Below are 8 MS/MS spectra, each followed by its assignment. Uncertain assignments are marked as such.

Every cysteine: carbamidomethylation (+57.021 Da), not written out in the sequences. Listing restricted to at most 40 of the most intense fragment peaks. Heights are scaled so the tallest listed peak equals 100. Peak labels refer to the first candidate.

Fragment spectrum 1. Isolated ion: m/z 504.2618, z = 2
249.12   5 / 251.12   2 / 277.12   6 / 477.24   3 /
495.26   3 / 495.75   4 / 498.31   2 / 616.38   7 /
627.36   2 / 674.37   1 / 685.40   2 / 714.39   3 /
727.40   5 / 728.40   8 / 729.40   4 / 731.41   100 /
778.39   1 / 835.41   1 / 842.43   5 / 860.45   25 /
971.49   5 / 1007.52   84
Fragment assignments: 731.41 y5, 1007.52 precursor, 860.45 y6, 616.38 y4, 277.12 b2, 249.12 a2, 842.43 y6-H2O, 495.75 precursor-NH3(2+), 495.26 precursor-H2O(2+), 714.39 y5-NH3
Best candidate: FEDLNK[hydroxyisobutyryl]R
Match probability: 90%
Not ruled out: none close

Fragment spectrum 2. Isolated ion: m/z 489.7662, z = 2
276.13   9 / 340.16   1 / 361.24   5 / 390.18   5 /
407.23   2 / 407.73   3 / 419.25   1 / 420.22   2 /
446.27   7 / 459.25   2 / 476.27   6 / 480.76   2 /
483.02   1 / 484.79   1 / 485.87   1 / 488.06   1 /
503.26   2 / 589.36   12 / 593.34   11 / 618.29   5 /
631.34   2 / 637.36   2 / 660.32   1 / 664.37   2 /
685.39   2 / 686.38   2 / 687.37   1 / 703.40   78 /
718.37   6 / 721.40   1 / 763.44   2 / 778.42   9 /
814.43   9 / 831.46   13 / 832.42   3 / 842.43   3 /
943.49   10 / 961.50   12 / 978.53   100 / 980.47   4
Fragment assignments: 978.53 precursor, 703.40 y5, 831.46 y6, 589.36 y4, 276.13 b2, 814.43 y6-NH3, 476.27 y3, 618.29 b5, 361.24 y2, 390.18 b3, 832.42 b6, 686.38 y5-NH3, 407.23 y6-H2O(2+), 459.25 y3-NH3, 503.26 b4, 480.76 precursor-H2O(2+), 685.39 y5-H2O
Best candidate: FQNLDK[hydroxyisobutyryl]K
Match probability: 90%
Not ruled out: none close

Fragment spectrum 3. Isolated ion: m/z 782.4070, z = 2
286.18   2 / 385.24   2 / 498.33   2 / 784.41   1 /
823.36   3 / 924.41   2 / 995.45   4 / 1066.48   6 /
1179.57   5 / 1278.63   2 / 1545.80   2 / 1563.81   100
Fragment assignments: 1563.81 precursor, 1066.48 y10, 1179.57 y11, 995.45 y9, 823.36 y7, 924.41 y8, 385.24 b3, 1278.63 y12, 498.33 b4, 286.18 b2
Best candidate: AK[hydroxyisobutyryl]VIAATGSDEKCK
Match probability: 35%
Not ruled out: none close

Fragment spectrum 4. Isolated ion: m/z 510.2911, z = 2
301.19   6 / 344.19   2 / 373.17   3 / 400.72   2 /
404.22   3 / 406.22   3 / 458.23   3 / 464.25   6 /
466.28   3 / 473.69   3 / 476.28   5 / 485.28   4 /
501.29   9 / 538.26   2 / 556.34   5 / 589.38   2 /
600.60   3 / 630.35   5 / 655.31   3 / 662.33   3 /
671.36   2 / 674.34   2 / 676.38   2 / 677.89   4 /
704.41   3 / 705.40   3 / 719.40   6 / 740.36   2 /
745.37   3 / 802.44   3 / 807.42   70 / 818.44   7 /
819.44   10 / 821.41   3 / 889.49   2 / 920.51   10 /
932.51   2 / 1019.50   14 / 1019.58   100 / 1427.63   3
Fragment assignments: 1019.58 precursor, 807.42 y6, 920.51 y7, 501.29 precursor-H2O(2+), 719.40 b5, 301.19 y3, 464.25 y4, 556.34 b4
Best candidate: VIK[hydroxyisobutyryl]EYPGK
Match probability: 85%
Not ruled out: none close

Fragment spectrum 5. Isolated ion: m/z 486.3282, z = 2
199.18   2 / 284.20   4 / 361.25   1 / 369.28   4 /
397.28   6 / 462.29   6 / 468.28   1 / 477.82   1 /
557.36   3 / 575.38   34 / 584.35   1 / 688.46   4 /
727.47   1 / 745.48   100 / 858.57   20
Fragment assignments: 745.48 y6, 575.38 y4, 858.57 y7, 462.29 y3, 397.28 b4, 284.20 b3, 688.46 y5, 369.28 a4, 557.36 y4-H2O, 199.18 a2, 727.47 y6-H2O, 361.25 y2
Best candidate: LLGIITK[hydroxyisobutyryl]K
Match probability: 90%
Not ruled out: none close

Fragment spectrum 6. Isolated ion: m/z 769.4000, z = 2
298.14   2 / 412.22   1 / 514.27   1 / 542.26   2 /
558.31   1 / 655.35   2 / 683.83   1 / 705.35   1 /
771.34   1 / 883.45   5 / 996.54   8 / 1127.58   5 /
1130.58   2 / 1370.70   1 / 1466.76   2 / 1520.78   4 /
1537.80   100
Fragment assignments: 1537.80 precursor, 996.54 y8, 1127.58 b10, 883.45 y7, 1466.76 y12, 298.14 b3, 655.35 b6, 542.26 b5, 514.27 a5
Best candidate: APEIMLNSK[hydroxyisobutyryl]GYTK
Match probability: 35%
Not ruled out: none close

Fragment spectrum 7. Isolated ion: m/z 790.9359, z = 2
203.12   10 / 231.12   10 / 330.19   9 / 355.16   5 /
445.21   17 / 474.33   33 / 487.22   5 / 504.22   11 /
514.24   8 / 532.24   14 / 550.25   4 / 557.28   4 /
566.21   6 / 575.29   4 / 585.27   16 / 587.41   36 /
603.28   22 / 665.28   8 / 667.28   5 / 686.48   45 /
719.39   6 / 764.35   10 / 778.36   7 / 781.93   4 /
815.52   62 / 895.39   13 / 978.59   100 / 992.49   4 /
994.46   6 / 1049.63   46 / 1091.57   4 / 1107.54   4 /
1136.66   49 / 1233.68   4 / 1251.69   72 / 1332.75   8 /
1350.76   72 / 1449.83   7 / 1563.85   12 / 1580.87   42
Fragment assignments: 978.59 y7, 1251.69 y10, 1350.76 y11, 815.52 y6, 1136.66 y9, 1049.63 y8, 686.48 y5, 1580.87 precursor, 587.41 y4, 474.33 y3, 603.28 b6, 445.21 b4, 585.27 b6-H2O, 532.24 b5, 895.39 b8, 231.12 b2, 203.12 a2, 330.19 b3, 514.24 b5-H2O, 1332.75 y11-H2O, 1449.83 y12, 994.46 b9, 781.93 precursor-H2O(2+), 1107.54 b10, 575.29 a6, 1233.68 y10-H2O
Best candidate: MVVDSAYEVIK[hydroxyisobutyryl]LK
Match probability: 85%
Not ruled out: MVVDSAYEVIKLK[hydroxyisobutyryl] (5%)
The fragments leave the site open.

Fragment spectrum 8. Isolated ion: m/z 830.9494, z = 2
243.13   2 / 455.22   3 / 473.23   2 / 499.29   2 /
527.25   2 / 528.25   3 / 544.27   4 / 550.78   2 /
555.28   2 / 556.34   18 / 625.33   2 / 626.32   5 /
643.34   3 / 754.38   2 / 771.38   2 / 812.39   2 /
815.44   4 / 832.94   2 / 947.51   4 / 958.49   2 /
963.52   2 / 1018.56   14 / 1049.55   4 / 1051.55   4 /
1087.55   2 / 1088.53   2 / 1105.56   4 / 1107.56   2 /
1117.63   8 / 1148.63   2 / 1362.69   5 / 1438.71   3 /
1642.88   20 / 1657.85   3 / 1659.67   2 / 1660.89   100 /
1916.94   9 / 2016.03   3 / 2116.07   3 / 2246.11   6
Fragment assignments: 1660.89 precursor, 556.34 y5, 1018.56 y9, 1117.63 y10, 626.32 b6-NH3, 1105.56 b10, 544.27 b5, 643.34 b6, 625.33 b6-H2O, 527.25 b5-NH3, 812.39 b8-NH3, 1088.53 b10-NH3
Best candidate: QSGGK[hydroxyisobutyryl]VADYIPQLAK
Match probability: 40%
Not ruled out: none close

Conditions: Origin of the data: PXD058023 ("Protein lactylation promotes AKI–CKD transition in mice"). The sample was sourced from Mus musculus. Digestion: trypsin. The instrument in this experiment was timsTOF Pro. Peaks come from MaxQuant's processed lists, in which most multiply charged fragments are given as 1+.